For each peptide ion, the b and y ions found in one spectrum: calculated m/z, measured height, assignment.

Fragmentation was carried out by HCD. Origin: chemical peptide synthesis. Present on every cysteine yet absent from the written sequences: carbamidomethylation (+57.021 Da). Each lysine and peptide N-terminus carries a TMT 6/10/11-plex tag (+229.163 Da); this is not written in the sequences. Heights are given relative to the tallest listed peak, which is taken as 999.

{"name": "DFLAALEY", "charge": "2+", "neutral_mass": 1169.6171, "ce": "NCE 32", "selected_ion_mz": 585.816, "mz": [182.081,311.124,345.197,492.266,605.350,676.387,747.424,860.508,989.551], "intensity": [130,20,20,50,150,470,999,270,120], "annotation": ["y1","y2","b1","b2","b3","b4","b5","b6","b7"]}

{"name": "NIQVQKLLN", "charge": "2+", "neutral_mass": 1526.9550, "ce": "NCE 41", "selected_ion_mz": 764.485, "mz": [246.145,344.213,457.297,585.356,641.916,684.424,698.458,716.487,812.483,844.545,943.614,1071.672,1184.756], "intensity": [10,529,300,999,250,310,130,100,260,90,70,60,30], "annotation": ["y2","b1","b2","b3","b7^2","b4","b8^2","y4","b5","y5","y6","y7","y8"]}

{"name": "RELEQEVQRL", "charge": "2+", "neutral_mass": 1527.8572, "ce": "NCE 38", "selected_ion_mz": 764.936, "mz": [132.102,288.203,386.271,416.262,443.253,507.775,515.330,557.309,621.338,644.373,699.389,757.441,772.431,885.499,901.474,1014.542,1113.610,1143.600,1241.669], "intensity": [60,120,509,100,150,819,779,360,689,70,899,569,609,150,170,999,210,559,330], "annotation": ["y1","y2","b1","y3","b5^2","b6^2","y4","b7^2","b8^2","y5","b9^2","b4","y6","b5","y7","b6","b7","y9","b8"]}

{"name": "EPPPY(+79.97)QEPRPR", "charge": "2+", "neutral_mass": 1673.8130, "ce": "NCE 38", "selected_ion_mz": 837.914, "mz": [272.172,359.213,456.266,525.326,561.758,610.285,654.368,658.811,702.332,1122.509,1150.502,1316.615], "intensity": [60,999,110,190,100,300,10,240,10,50,10,130], "annotation": ["y2","b1","b2","y4","y8^2","y9^2","y5","y10^2","b9^2","y8","b7","y10"]}

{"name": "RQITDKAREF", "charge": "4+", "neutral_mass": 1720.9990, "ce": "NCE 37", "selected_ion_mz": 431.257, "mz": [166.086,193.639,226.119,257.669,314.211,364.734,386.271,400.920,422.248,424.599,440.266,451.230,497.780,548.303,604.845,636.395,668.875,843.489], "intensity": [370,270,50,130,60,110,270,390,799,320,549,50,450,999,270,50,80,60], "annotation": ["y1","b1^2","y3^2","b2^2","b3^2","b4^2","b1","b6^3","b5^2","b7^3","y5^2","y3","y6^2","y7^2","y8^2","b7^2","y9^2","b5"]}

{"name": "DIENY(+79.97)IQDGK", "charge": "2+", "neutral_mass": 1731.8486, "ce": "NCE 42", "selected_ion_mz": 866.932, "mz": [345.197,376.276,433.297,458.281,548.324,587.324,676.383,701.367,789.467,944.396,1057.480,1300.566], "intensity": [999,110,689,210,110,200,90,210,40,80,20,10], "annotation": ["b1","y1","y2","b2","y3","b3","y4","b4","y5","b5","b6","b8"]}

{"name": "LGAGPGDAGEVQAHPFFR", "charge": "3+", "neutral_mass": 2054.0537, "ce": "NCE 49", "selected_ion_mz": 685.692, "mz": [175.119,322.187,343.254,400.276,469.256,471.313,528.334,566.309,682.409,703.367,774.405,797.435,868.473,902.463,925.494,1001.532,1054.537,1187.596], "intensity": [290,100,330,460,60,629,999,460,110,70,70,579,80,50,110,20,90,10], "annotation": ["y1","y2","b1","b2","y3","b3","b4","y4","b6","y5","y6","b7","b8","y7","b9","y8","b10","y10"]}

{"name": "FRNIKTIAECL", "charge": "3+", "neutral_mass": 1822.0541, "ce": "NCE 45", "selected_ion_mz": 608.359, "mz": [132.102,267.173,292.133,324.195,377.239,533.340,559.366,609.890,647.383,666.432,701.950,723.919,760.467,766.472], "intensity": [542,428,999,185,285,171,528,856,157,628,400,128,328,228], "annotation": ["y1","b2^2","y2","b3^2","b1","b2","b5^2","b6^2","b3","b7^2","b8^2","y10^2","b4","b9^2"]}

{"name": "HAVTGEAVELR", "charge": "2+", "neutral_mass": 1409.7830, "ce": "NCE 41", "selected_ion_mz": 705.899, "mz": [175.119,288.203,348.206,367.229,412.727,417.246,438.266,448.245,516.314,537.335,562.301,587.351,638.382,695.404,716.394,773.415,824.446,874.463,895.484,973.531,994.552,1044.568,1123.594], "intensity": [999,979,100,709,310,80,589,220,40,350,20,310,130,110,40,170,380,260,360,260,130,589,120], "annotation": ["y1","y2","b5^2","b1","b6^2","y3","b2","b7^2","y4","b3","b9^2","y5","b4","b5","y6","y7","b6","y8","b7","y9","b8","y10","b9"]}

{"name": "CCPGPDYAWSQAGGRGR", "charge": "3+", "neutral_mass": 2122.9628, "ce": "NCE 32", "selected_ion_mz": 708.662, "mz": [175.119,232.140,390.201,394.710,487.749,550.232,573.322,604.800,701.380,704.306,787.877,788.412,916.385,974.492,1079.449,1150.486,1208.592], "intensity": [559,130,340,100,70,799,120,430,130,579,150,270,999,180,210,270,60], "annotation": ["y1","y2","b1","y8^2","y9^2","b2","y6","y11^2","y7","b4","y15^2","y8","b6","y9","b7","b8","y11"]}

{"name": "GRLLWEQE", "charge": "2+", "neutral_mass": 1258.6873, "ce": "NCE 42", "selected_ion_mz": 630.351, "mz": [148.060,276.119,287.192,335.234,405.162,428.274,443.293,492.795,556.824,669.461,855.540,973.510,984.583], "intensity": [341,219,97,317,49,414,219,999,292,341,146,219,195], "annotation": ["y1","y2","b1","b4^2","y3","b5^2","b2","b6^2","b7^2","b4","b5","y7","b6"]}

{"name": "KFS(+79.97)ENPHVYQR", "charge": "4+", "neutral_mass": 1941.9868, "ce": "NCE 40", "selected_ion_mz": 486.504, "mz": [175.119,294.218,303.178,351.688,367.752,400.214,451.251,466.241,515.772,565.309,572.794,587.428,621.320,702.368,799.421], "intensity": [420,90,90,240,120,210,70,689,20,999,310,20,40,230,90], "annotation": ["y1","b1^2","y2","y5^2","b2^2","y6^2","b3^2","y3","b4^2","y4","b5^2","b1","b6^2","y5","y6"]}